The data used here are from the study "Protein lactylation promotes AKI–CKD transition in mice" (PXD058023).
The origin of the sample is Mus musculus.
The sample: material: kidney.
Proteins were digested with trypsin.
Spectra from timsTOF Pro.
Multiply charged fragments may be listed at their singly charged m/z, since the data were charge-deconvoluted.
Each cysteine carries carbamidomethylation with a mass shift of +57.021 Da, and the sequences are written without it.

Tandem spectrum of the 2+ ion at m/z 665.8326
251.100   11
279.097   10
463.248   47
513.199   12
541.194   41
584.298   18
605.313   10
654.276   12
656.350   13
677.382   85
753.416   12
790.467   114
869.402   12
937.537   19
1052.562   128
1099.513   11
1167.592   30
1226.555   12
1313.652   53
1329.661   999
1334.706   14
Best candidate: YDDFLK[hydroxyisobutyryl]STQK (0.90)
Mods: hydroxyisobutyrylation on K6
Precursor error: +4.1 ppm
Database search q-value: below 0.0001
Source protein: Rho GTPase-activating protein 1 (Arhgap1, Q5FWK3)
Organism: Mus musculus
Measured neutral mass: 1329.651 Da
Order not fixed by the main ion series: S7-K10
Assignments: 251.10: a_2 | 279.10: b_2 | 463.25: y_4 | 513.20: a_4 | 541.19: b_4 | 584.30: y_9²⁺ | 654.28: b_5 | 677.38: y_5 | 790.47: y_6 | 937.54: y_7 | 1052.56: y_8 | 1167.59: y_9